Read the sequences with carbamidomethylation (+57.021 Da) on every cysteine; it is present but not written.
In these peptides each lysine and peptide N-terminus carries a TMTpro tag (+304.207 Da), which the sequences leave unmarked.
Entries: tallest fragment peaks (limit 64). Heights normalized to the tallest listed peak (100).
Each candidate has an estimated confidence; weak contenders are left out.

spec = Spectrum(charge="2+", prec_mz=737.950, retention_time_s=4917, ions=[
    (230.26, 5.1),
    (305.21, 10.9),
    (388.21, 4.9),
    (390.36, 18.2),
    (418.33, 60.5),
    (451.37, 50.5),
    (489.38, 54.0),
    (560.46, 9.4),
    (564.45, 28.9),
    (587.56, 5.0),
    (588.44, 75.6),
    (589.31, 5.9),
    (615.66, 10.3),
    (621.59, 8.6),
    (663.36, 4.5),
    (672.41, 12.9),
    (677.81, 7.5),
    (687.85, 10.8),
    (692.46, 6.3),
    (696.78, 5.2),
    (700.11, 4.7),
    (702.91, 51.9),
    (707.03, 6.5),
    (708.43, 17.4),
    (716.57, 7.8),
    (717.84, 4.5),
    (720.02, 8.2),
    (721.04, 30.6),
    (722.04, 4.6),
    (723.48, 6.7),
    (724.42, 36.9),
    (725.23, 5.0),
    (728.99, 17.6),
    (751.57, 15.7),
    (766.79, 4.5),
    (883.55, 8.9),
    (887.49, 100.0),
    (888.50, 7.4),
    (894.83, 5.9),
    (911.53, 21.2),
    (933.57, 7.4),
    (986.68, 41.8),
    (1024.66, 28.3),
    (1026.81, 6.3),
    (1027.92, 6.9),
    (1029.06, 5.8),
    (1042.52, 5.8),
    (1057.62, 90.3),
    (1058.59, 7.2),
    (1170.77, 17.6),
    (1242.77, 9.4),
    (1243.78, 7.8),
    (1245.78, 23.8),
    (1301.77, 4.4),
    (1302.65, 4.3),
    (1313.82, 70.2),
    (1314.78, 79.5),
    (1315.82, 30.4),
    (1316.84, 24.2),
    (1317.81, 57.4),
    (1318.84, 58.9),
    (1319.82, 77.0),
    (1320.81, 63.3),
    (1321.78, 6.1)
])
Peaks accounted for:
451.37 y1 +K
564.45 y2 +L
724.42 y3 +C
887.49 y4 +Y
986.68 y5 +V
1057.62 y6 +A
418.33 b1 +L
489.38 b2 +A
588.44 b3 +V
751.57 b4 +Y
911.53 b5 +C
1024.66 b6 +L
390.36 a1
560.46 a3
723.48 a4
883.55 a5
728.99 precursor-H2O^2+
589.31 b3 isotope
725.23 y3 isotope
888.50 y4 isotope
1058.59 y6 isotope
Top hit: LAVYCLK
ID confidence: almost certain
Could also be: none close
Formula: C56[13C]14H117N11[15N]4O16S | Backbone bonds with an ion: 6 of 6 | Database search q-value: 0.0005 | Protein match: DNA polymerase delta catalytic subunit (POLD1, P28340) | Location: 508-514 | Organism: Homo sapiens

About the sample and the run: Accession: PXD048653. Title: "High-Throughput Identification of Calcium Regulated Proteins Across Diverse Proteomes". The sample is from Homo sapiens. Sample details: strain: HEK293T; material: cell lysate, soluble fraction after heating; treatment: thermal gradient 42-62 °C (PISA); fraction: 3. Peptides were produced with trypsin as the protease. Mass spectrometer Orbitrap Eclipse, fragmentation CID. Fragments were measured at unit resolution, so match them within 0.5 m/z.